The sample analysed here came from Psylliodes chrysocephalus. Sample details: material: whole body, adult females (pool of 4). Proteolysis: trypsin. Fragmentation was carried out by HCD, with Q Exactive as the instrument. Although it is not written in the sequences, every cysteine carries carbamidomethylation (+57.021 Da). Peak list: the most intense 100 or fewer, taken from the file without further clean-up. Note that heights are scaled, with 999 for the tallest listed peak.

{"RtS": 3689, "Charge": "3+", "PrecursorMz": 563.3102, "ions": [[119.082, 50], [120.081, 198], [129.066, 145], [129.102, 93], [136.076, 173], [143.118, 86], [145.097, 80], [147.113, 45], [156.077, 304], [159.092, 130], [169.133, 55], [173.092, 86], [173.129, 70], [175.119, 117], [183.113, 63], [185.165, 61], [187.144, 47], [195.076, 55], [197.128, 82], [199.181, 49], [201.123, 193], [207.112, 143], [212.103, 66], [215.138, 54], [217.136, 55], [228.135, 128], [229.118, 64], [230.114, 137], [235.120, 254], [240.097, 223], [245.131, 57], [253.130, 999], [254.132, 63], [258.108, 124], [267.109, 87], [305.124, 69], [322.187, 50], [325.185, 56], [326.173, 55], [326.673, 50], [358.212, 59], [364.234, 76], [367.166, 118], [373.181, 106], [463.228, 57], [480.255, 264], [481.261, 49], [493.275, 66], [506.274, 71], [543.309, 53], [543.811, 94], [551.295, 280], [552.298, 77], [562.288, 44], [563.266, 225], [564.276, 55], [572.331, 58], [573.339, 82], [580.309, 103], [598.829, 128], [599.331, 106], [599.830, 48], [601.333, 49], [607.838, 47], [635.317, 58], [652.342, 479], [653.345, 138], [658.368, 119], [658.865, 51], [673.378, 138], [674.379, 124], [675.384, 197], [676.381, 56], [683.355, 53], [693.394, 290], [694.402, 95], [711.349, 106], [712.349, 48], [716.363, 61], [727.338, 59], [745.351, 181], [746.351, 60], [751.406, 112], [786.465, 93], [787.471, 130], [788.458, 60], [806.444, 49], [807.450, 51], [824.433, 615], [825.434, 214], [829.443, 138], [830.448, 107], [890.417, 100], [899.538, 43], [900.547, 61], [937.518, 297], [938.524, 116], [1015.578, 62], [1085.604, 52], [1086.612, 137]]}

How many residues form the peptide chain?
Length: 15 residues.

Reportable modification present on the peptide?
No modifications to list.

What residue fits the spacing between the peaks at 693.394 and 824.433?
The gap equals 131.039 and corresponds to methionine (M), which has a residue mass of 131.040.

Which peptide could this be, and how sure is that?
LLHESLMLVTALNPH
Reliability: 99%

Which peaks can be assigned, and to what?
y2 (253.130), b7 (824.433), y6 (652.342), y1 (156.077), b8 (937.518), b6 (693.394), y5 (551.295), y4 (480.255), y2-18 (235.120), b7 iso1 (825.434), b6-18 (675.384), int(SL) (201.123), y6 iso1 (653.345), int(LN) (228.135), b8 iso1 (938.524), y7 (751.406), b5 (580.309), b6 iso1 (694.402), int(HE) (267.109), int(TA) (173.092), int(TA-28) (145.097), y5 iso1 (552.298), b3 (364.234), int(SL-28) (173.129), int(NP) (212.103), b4 (493.275), y2 iso1 (254.132), int(SL-18) (183.113), y6-17 (635.317), y4-17 (463.228), int(LM) (245.131), int(LNP) (325.185), int(LM-28) (217.136), y4 iso1 (481.261), a2 (199.181)

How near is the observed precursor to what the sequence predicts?
Error -2.3 ppm vs. calculated m/z 563.3115.

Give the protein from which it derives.
fumarate hydratase (PSYICH_LOCUS5614, A0A9P0GC51), residues 440 to 454.